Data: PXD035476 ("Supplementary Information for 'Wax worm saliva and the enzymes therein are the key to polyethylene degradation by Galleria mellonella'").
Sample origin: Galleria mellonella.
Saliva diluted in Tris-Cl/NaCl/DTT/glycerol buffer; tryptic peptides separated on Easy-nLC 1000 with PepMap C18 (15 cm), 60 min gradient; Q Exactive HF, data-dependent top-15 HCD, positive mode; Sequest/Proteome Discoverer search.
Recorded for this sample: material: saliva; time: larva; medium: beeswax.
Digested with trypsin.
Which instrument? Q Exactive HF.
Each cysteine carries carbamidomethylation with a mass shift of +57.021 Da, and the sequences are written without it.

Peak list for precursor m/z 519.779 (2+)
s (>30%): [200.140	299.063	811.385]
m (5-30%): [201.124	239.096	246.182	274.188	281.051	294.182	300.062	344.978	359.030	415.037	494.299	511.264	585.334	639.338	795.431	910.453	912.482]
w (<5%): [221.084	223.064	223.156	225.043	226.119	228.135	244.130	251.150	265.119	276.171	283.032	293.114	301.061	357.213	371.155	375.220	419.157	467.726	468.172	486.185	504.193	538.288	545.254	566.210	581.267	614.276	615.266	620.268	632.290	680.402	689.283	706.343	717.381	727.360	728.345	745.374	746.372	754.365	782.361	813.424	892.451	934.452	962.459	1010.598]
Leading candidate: KDDSVSLFK (0.99)
Modifications: none
Backbone bonds with an ion: 7 of 8
Source protein: Arylphorin (LOC113516268, Q24995)
Position in protein: 580-588
Organism: Galleria mellonella
Neutral mass: 1037.543 Da
Termini: one end was not made by the enzyme
Stretches of unproven order: S4-V5
Explained peaks: y2 (294.182) | y4 (494.299) | y6 (680.402) | y7 (795.431) | y8 (910.453) | b2 (244.130) | b5 (545.254) | b6 (632.290) | b7 (745.374) | b8 (892.451) | y2-H2O (276.171) | b2-H2O (226.119) | b6-H2O (614.276) | b6-NH3 (615.266) | b7-H2O (727.360) | b7-NH3 (728.345) | a7 (717.381) | precursor-NH3++ (511.264)